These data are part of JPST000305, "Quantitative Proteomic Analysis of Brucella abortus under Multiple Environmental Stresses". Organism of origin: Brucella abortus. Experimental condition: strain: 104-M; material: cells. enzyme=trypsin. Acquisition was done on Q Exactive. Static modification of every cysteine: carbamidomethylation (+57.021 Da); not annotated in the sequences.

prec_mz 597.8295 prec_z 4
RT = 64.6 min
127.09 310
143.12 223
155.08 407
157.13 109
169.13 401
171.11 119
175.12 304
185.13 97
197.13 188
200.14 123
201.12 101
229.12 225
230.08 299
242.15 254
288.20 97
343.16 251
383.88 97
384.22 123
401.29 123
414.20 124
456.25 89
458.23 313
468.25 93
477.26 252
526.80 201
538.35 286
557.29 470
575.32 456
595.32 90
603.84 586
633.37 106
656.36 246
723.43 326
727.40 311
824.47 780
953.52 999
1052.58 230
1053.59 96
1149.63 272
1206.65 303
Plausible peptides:
* TDIQVVAINDLGPVETNAHLLR (0.99)
Modifications: none; Molecular formula: C104H174N30O34; Monoisotopic mass: 2387.2809 Da; Share of listed intensity explained: 97%; Cleavages seen: 14 of 21; Observed mass: 2387.289 Da; Order not fixed by the main ion series: T1-Q4, I8-L11, N17-A18
Peaks accounted for:
GP-CO internal	127.09
VA-CO internal	143.12
GP internal	155.08
AI-CO internal	157.13
PV-CO internal	169.13
VA internal	171.11
y1+	175.12
AI internal	185.13
PV internal	197.13
DI-CO internal	201.12
DI internal	229.12
ND internal	230.08
IQ internal	242.15
y2+	288.20
IND internal	343.16
y10+++	383.88
y10+++ iso1	384.22
y3+	401.29
AIND internal	414.20
DIQV internal	456.25
b4+	458.23
y8-H2O++	468.25
y8++	477.26
y9++	526.80
y4+	538.35
b5+	557.29
y10++	575.32
y11-NH3++	595.32
y11++	603.84
b6+	656.36
y6+	723.43
b7+	727.40
y7+	824.47
y8+	953.52
y9+	1052.58
y10+	1149.63
y11+	1206.65